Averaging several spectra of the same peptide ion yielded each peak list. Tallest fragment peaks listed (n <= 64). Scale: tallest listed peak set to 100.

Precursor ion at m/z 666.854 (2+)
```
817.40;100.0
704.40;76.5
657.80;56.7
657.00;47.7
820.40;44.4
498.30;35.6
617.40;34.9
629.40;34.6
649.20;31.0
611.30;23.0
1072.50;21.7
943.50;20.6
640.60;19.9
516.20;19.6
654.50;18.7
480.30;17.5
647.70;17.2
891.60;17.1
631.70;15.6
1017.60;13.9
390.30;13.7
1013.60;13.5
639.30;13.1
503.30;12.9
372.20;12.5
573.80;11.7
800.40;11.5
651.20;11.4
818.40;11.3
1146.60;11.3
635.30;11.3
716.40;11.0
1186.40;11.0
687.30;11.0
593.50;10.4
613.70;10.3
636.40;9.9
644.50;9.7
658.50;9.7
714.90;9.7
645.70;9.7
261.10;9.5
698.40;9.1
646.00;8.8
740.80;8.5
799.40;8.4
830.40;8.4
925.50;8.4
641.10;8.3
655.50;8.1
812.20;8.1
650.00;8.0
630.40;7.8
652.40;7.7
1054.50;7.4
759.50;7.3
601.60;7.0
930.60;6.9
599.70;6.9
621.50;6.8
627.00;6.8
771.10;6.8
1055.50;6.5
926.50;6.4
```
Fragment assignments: 817.40 [y7], 704.40 [y6], 657.80 [p-H2O^2], 498.30 [b5-H2O], 617.40 [y5], 629.40 [b6], 611.30 [b6-H2O], 1072.50 [b10], 943.50 [b9], 516.20 [b5], 1017.60 [y9], 390.30 [y3], 503.30 [y4], 372.20 [y3-H2O], 573.80 [y10^2], 800.40 [y7-NH3], 818.40 [y7 13C], 1146.60 [y10], 716.40 [b7], 261.10 [y2], 698.40 [b7-H2O], 830.40 [b8], 925.50 [b9-H2O], 630.40 [b6 13C], 1054.50 [b10-H2O], 930.60 [y8]
Candidates, best first:
1) SVESIISNLENK 99%
Chemical formula: C56H97N15O22
Matched intensity: 55%
From protein: UPF0400 protein C337.03 (SPBC337.03, O74814)
Position in protein: 242-253
Organism: Schizosaccharomyces pombe

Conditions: Organism(s): Schizosaccharomyces pombe. The spectra were recorded with CID fragmentation. Fragment tolerance: 0.5 m/z.